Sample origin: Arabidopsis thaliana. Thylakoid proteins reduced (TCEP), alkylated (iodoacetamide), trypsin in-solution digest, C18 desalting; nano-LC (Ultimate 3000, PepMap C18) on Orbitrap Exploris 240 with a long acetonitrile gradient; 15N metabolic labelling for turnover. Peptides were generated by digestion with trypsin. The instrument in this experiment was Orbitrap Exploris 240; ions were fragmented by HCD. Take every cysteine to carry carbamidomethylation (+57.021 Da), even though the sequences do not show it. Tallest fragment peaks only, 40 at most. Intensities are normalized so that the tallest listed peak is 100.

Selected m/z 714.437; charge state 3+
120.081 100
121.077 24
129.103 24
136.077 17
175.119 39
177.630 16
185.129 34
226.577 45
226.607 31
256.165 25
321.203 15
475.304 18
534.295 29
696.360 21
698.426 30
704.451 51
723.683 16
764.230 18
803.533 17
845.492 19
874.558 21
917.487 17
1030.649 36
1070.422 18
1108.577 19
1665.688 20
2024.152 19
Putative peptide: IAAIMNALTLVGVAVGFVLLR
P(correct): 90%
Elemental formula: C100H173N25O24S | Calculated mass: 2140.2806 Da
Fragment assignments:
120.081 100 imm. F
121.077 24 n/a
129.103 24 n/a
136.077 17 n/a
175.119 39 y1
177.630 16 n/a
185.129 34 b2
226.577 45 n/a
226.607 31 n/a
256.165 25 b3
321.203 15 n/a
475.304 18 n/a
534.295 29 n/a
696.360 21 n/a
698.426 30 n/a
704.451 51 y6
723.683 16 n/a
764.230 18 n/a
803.533 17 y7
845.492 19 n/a
874.558 21 y8
917.487 17 n/a
1030.649 36 y10
1070.422 18 n/a
1108.577 19 n/a
1665.688 20 n/a
2024.152 19 n/a